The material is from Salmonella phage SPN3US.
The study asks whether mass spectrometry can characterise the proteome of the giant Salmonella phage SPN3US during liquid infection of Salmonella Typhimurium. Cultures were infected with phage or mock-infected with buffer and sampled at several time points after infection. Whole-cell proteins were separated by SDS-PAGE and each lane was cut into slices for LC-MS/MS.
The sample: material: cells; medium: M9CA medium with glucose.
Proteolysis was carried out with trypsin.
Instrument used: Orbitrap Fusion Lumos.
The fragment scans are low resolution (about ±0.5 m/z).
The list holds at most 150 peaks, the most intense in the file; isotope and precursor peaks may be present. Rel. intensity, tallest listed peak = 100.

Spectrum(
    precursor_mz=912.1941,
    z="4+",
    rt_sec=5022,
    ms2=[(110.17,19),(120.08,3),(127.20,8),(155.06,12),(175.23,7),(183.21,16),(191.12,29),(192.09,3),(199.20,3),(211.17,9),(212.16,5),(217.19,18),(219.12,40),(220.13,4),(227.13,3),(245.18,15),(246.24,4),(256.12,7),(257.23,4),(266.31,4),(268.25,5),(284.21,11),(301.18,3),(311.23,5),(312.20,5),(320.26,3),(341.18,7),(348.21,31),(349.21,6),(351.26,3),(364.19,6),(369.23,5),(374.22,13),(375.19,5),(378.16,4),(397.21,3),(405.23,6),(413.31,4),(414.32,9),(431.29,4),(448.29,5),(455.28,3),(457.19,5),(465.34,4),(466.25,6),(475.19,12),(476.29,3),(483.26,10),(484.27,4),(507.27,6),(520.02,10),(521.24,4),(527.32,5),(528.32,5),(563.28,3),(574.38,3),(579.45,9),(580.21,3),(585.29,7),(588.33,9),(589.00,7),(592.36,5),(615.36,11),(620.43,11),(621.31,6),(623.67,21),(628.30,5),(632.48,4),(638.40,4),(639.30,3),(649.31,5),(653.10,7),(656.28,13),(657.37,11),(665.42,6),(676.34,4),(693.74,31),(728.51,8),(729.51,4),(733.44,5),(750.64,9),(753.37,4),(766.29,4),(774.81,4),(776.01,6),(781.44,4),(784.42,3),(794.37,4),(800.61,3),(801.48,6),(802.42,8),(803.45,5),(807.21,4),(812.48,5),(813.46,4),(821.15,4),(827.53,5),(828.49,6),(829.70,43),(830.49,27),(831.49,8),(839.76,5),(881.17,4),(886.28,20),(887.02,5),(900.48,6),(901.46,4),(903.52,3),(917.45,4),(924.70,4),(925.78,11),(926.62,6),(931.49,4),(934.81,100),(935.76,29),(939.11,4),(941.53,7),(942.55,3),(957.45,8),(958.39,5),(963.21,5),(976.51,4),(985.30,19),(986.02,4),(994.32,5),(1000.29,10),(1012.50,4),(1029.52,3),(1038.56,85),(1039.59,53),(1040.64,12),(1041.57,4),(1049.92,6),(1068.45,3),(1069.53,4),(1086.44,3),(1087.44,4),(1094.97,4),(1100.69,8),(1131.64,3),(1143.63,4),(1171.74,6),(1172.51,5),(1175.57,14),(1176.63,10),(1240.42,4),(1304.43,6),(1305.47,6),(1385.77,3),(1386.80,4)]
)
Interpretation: M[Oxidation]AEGPFPEHYEPFETPLGTNPLHPNVISNPAAR
ID confidence: 99%
Modified residues: oxidation on M1
Elemental formula: C164H241N43O50S
Monoisotopic mass: 3644.7358 Da
Cleavages seen: 19 of 32
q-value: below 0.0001
Identified fragments:
  175.23 y(1)
  414.32 y(4)
  528.32 y(5)
  615.36 y(6)
  728.51 y(7)
  827.53 y(8)
  941.53 y(9)
  1038.56 y(10)
  520.02 y(10)^2
  1385.77 y(13)
  693.74 y(13)^2
  750.64 y(14)^2
  829.70 y(16)^2
  886.28 y(17)^2
  934.81 y(18)^2
  623.67 y(18)^3
  985.30 y(19)^2
  219.12 b(2)
  348.21 b(3)
  405.23 b(4)
  649.31 b(6)
  1012.50 b(9)
  925.78 y(18)-H2O^2
  191.12 a(2)
  588.33 b(10)^2 or y(11)^2
  1175.57 y(11) or b(10)
  110.17 imm(H)
  729.51 y(7) M+1
  942.55 y(9) M+1
  1039.59 y(10) M+1